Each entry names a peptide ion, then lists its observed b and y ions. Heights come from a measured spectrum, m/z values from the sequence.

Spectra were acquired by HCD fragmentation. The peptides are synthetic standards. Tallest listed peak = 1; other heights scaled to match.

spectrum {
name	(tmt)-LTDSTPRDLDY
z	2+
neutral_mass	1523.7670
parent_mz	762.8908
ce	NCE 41
            Ion m/z  Relative intensity                 Ion
            182.081                0.10                  y1
            297.108                0.07                  y2
            343.254                0.41                  b1
            444.302                0.15                  b2
            500.785                0.04                b7++
            558.298                0.21                b8++
            559.329                1.00                  b3
            614.840                0.05                b9++
            646.361                0.50                  b4
            672.354                0.15               b10++
            747.409                0.48                  b5
            778.373                0.24                  y6
            966.453                0.49                  y8
           1081.480                0.05                  y9
           1115.589                0.05                  b8
           1182.527                0.10                 y10
}

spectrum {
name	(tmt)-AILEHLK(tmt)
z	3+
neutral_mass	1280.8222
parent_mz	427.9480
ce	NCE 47
            Ion m/z  Relative intensity                 Ion
            301.207                1.00                  b1
            313.713                0.03                y3++
            376.276                0.52                  y1
            397.242                0.01                b5++
            414.291                0.98                  b2
            489.360                0.36                  y2
            527.375                0.36                  b3
            626.419                0.02                  y3
            656.418                0.16                  b4
}

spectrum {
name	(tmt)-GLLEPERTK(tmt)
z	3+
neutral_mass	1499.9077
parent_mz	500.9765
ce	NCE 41
            Ion m/z  Relative intensity                 Ion
            287.192                0.22                  b1
            317.216                0.18                y3++
            376.276                0.33                  y1
            400.276                0.73                  b2
            430.264                0.75                y5++
            477.323                0.46                  y2
            494.785                0.03                y6++
            512.803                0.08                b7++
            513.360                0.77                  b3
            551.327                0.08                y7++
            607.869                0.06                y8++
            633.424                0.03                  y3
            642.402                1.00                  b4
            739.455                0.02                  b5
            762.467                0.02                  y4
            859.520                0.13                  y5
            868.498                0.11                  b6
            988.562                0.08                  y6
           1101.646                0.04                  y7
}

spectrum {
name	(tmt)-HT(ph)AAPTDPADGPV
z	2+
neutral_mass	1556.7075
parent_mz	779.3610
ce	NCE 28
            Ion m/z  Relative intensity                 Ion
            215.139                1.00                  y2
            272.160                0.33                  y3
            367.229                0.12                  b1
            387.187                0.09                  y4
            502.226                0.27                b7++
            548.243                0.08                  b2
            550.752                0.14                b8++
            555.277                0.68                  y6
            586.271                0.07                b9++
            619.280                0.06                  b3
            643.784                0.28               b10++
            672.295                0.30               b11++
            690.317                0.96                  b4
            868.405                0.23                  y9
           1003.445                0.81                  b7
           1171.535                0.13                  b9
           1286.562                0.14                 b10
           1343.583                0.16                 b11
}

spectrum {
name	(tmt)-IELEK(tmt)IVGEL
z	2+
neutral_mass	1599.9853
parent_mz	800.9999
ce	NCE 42
            Ion m/z  Relative intensity                 Ion
            132.102                0.02                  y1
            343.254                0.49                  b1
            444.292                0.18                y6++
            472.297                0.76                  b2
            530.318                0.03                  y5
            536.344                1.00                b5++
            565.355                0.04                y8++
            585.381                0.32                  b3
            592.886                0.56                b6++
            642.421                0.21                b7++
            670.931                0.15                b8++
            714.424                0.61                  b4
            735.453                0.13                b9++
            887.576                0.15                  y6
           1016.619                0.11                  y7
           1129.703                0.10                  y8
           1184.766                0.04                  b6
           1258.746                0.07                  y9
}

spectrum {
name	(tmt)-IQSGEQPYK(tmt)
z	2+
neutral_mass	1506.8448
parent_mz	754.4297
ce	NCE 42
            Ion m/z  Relative intensity                 Ion
            343.254                0.68                  b1
            376.276                0.60                  y1
            471.313                0.53                  b2
            539.339                0.16                  y2
            558.345                0.17                  b3
            615.366                0.16                  b4
            636.392                1.00                  y3
            744.409                0.52                  b5
            764.450                0.11                  y4
            872.468                0.38                  b6
            893.493                0.03                  y5
            950.514                0.09                  y6
            969.520                0.04                  b7
           1037.547                0.09                  y7
           1132.584                0.03                  b8
           1165.605                0.08                  y8
}

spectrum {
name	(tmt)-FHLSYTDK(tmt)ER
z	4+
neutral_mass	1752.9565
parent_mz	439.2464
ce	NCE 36
            Ion m/z  Relative intensity                 Ion
            175.119                1.00                  y1
            257.652                0.18                b2++
            304.162                0.02                  y2
            314.194                0.05                b3++
            331.213                0.35                y3++
            357.710                0.09                b4++
            377.239                0.96                  b1
            388.727                0.05                y4++
            439.251                0.73                y5++
            514.298                0.77                  b2
            520.782                0.19                y6++
            564.298                0.51                y7++
            620.840                0.11                y8++
            877.477                0.04                  b5
}

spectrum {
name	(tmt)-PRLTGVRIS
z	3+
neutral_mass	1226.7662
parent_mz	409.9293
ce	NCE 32
            Ion m/z  Relative intensity                 Ion
            106.050                0.16                  y1
            219.134                0.07                  y2
            242.166                0.41                b2++
            298.708                0.04                b3++
            349.232                0.05                b4++
            375.235                0.12                  y3
            377.742                0.29                b5++
            427.276                0.47                b6++
            474.303                0.17                  y4
            483.324                0.28                  b2
            505.327                0.07                b7++
            531.325                1.00                  y5
            632.373                0.84                  y6
            745.457                0.30                  y7
            754.477                0.05                  b5
            853.546                0.04                  b6
}

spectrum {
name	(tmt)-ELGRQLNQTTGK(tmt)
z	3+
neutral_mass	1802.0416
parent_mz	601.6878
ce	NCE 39
            Ion m/z  Relative intensity                 Ion
            343.213                0.38                b4++
            359.213                0.53                  b1
            376.276                0.38                  y1
            407.243                0.15                b5++
            433.297                0.94                  y2
            463.785                0.06                b6++
            472.297                0.38                  b2
            520.806                0.26                b7++
            529.318                0.41                  b3
            534.345                1.00                  y3
            584.835                0.32                b8++
            635.393                0.82                  y4
            666.383                0.18               y10++
            685.419                0.24                  b4
            685.883                0.09               b10++
            714.394                0.15               b11++
            722.925                0.50               y11++
            763.451                0.18                  y5
            877.494                0.26                  y6
            926.562                0.06                  b6
            990.578                0.06                  y7
           1040.605                0.09                  b7
           1118.637                0.09                  y8
}

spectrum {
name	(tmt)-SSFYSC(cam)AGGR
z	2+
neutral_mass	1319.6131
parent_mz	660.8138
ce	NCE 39
            Ion m/z  Relative intensity                 Ion
            175.119                0.90                  y1
            232.140                0.07                  y2
            289.162                0.19                  y3
            317.202                0.59                  b1
            360.199                0.28                  y4
            404.234                0.48                  b2
            520.230                0.17                  y5
            551.303                1.00                  b3
            607.262                0.31                  y6
            714.366                0.67                  b4
            770.325                0.34                  y7
            801.398                0.49                  b5
            917.393                0.33                  y8
            961.429                0.39                  b6
           1004.425                0.48                  y9
           1032.466                0.18                  b7
           1089.487                0.16                  b8
}

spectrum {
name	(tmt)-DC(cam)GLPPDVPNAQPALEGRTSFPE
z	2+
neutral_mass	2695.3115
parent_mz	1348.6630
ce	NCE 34
            Ion m/z  Relative intensity                 Ion
            245.113                0.07                  y2
            345.197                0.19                  b1
            392.182                0.01                  y3
            505.228                0.10                  b2
            562.249                0.49                  b3
            675.333                1.00                  b4
            736.362                0.01                  y6
            772.386                0.10                  b5
            793.384                0.16                  y7
            807.400                0.01               y15++
            922.427                0.04                  y8
            984.466                0.45                  b7
           1011.500                0.21               y19++
           1035.510                0.03                  y9
           1059.036                0.01               b18++
           1083.534                0.13                  b8
           1106.548                0.02                 y10
           1203.600                0.27                 y11
           1226.610                0.03               b21++
           1294.630                0.01                 b10
           1331.659                0.03                 y12
           1365.667                0.01                 b11
           1402.696                0.04                 y13
           1493.726                0.04                 b12
           1516.739                0.02                 y14
           1613.792                0.21                 y15
           1712.860                0.17                 y16
           1827.887                0.02                 y17
           1924.940                0.02                 y18
}